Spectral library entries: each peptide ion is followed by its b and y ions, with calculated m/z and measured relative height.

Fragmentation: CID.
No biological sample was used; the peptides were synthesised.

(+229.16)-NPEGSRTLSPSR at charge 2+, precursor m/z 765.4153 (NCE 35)
344.213 = 86 b1,
359.204 = 18 y3,
435.735 = 5 b6 2+,
441.266 = 9 b2,
446.236 = 14 y4,
480.765 = 27 y9 2+,
542.801 = 9 b8 2+,
559.320 = 18 y5,
570.308 = 100 b3,
586.317 = 18 b9 2+,
593.812 = 59 y11 2+,
627.330 = 9 b4,
634.843 = 9 b10 2+,
660.367 = 36 y6,
678.359 = 82 b11 2+,
714.362 = 14 b5,
870.463 = 23 b6,
960.522 = 64 y9,
971.511 = 9 b7,
1084.595 = 9 b8,
1171.627 = 18 b9,
1186.617 = 23 y11,
1355.712 = 32 b11

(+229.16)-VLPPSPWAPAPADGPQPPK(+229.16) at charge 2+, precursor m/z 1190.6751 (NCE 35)
376.276 = 11 y1,
442.323 = 19 b2,
473.328 = 6 y2,
539.375 = 2 b3,
570.381 = 41 y3,
636.428 = 9 b4,
652.364 = 2 y11 2+,
687.883 = 1 y12 2+,
698.440 = 1 y4,
723.460 = 12 b5,
795.493 = 3 y5,
829.449 = 4 y14 2+,
852.514 = 93 y6,
872.965 = 1 y15 2+,
921.491 = 2 y16 2+,
967.541 = 4 y7,
970.017 = 100 y17 2+,
1006.592 = 10 b7,
1026.559 = 15 y18 2+,
1038.578 = 1 y8,
1077.629 = 34 b8,
1135.631 = 22 y9,
1206.668 = 1 y10,
1245.719 = 15 b10,
1303.721 = 37 y11,
1374.758 = 10 y12,
1413.809 = 4 b12,
1528.836 = 66 b13,
1585.858 = 3 b14,
1657.890 = 15 y14,
1744.922 = 3 y15,
1810.969 = 21 b16,
1841.975 = 3 y16,
1939.027 = 24 y17

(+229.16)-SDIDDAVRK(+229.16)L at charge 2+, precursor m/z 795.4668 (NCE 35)
317.202 = 7 b1,
408.287 = 15 y5 2+,
432.229 = 33 b2,
465.800 = 24 y6 2+,
489.360 = 39 y2,
523.314 = 7 y7 2+,
545.313 = 13 b3,
579.856 = 57 y8 2+,
637.369 = 7 y9 2+,
645.461 = 9 y3,
660.340 = 85 b4,
729.919 = 85 b9 2+,
744.529 = 9 y4,
775.367 = 100 b5,
815.566 = 100 y5,
846.404 = 13 b6,
930.593 = 74 y6,
945.473 = 9 b7,
1045.620 = 11 y7,
1101.574 = 20 b8,
1158.704 = 30 y8,
1273.731 = 4 y9

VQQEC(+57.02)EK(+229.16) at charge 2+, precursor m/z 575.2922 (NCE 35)
228.134 = 36 b2,
356.193 = 15 b3,
376.276 = 72 y1,
397.699 = 27 y4 2+,
461.729 = 100 y5 2+,
485.235 = 23 b4,
505.318 = 44 y2,
525.758 = 19 y6 2+,
645.266 = 7 b5,
665.349 = 54 y3,
774.309 = 19 b6,
794.392 = 51 y4,
922.450 = 79 y5

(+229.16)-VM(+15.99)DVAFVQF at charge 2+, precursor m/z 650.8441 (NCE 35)
294.145 = 35 y2,
393.213 = 13 y3,
540.282 = 11 y4,
611.319 = 9 y5,
690.369 = 13 b4,
761.406 = 37 b5,
908.475 = 100 b6,
1007.543 = 96 b7,
1135.602 = 2 b8

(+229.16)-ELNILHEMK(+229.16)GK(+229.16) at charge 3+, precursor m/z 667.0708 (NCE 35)
359.213 = 6 b1,
376.276 = 4 y1,
395.781 = 4 y3 2+,
433.297 = 10 y2,
461.301 = 30 y4 2+,
472.297 = 4 b2,
475.287 = 5 b6 2+,
525.823 = 20 y5 2+,
539.808 = 8 b7 2+,
586.340 = 11 b3,
594.352 = 18 y6 2+,
605.329 = 2 b8 2+,
650.894 = 17 y7 2+,
699.424 = 12 b4,
707.436 = 4 y8 2+,
764.458 = 12 y9 2+,
783.958 = 14 b9 2+,
790.555 = 4 y3,
812.508 = 22 b5,
821.000 = 20 y10 2+,
921.596 = 100 y4,
949.567 = 7 b6,
1050.638 = 5 y5,
1078.609 = 7 b7,
1187.697 = 3 y6,
1209.650 = 1 b8

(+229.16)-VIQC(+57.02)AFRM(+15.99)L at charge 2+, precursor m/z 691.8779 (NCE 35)
279.137 = 5 y2,
329.239 = 35 b1,
435.238 = 5 y3,
442.323 = 22 b2,
527.762 = 2 y8 2+,
552.813 = 100 b7 2+,
570.381 = 25 b3,
582.307 = 3 y4,
626.331 = 54 b8 2+,
653.344 = 7 y5,
730.412 = 11 b4,
801.449 = 24 b5,
813.375 = 10 y6,
941.433 = 20 y7,
948.517 = 22 b6,
1054.517 = 39 y8,
1104.619 = 4 b7

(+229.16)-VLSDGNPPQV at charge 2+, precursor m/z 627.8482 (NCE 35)
343.198 = 8 y3,
440.250 = 87 y4,
442.323 = 3 b2,
529.355 = 4 b3,
554.293 = 2 y5,
611.315 = 4 y6,
644.382 = 1 b4,
701.403 = 1 b5,
726.342 = 1 y7,
813.374 = 2 y8,
815.446 = 100 b6,
912.499 = 7 b7